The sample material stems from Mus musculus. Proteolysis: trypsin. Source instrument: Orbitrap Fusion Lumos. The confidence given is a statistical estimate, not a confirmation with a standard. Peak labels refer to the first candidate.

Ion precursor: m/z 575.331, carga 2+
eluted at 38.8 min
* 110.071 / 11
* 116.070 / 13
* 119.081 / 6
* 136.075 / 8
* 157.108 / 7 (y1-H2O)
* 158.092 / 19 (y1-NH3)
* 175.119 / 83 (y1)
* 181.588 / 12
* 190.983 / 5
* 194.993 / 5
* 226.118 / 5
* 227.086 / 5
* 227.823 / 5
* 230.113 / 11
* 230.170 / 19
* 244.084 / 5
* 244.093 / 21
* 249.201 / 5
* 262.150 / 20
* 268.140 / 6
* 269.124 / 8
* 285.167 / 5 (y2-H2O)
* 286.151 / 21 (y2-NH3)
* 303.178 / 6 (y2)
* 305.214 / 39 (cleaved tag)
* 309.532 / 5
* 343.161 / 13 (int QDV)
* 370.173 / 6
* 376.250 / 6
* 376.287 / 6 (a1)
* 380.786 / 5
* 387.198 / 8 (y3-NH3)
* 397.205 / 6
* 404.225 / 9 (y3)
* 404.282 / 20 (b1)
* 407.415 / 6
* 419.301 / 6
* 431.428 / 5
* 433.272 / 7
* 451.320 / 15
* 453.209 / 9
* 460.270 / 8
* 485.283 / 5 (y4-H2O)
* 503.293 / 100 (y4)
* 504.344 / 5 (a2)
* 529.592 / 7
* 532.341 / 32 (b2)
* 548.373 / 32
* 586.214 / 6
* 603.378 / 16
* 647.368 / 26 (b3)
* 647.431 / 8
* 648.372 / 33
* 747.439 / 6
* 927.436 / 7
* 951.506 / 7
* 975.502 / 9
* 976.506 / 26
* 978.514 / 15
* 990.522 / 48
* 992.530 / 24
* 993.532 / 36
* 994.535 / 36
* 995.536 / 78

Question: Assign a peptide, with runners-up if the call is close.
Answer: [TMTpro]-VQDVTQR
P(correct): 98%

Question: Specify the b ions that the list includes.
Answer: b1, b2 and b3.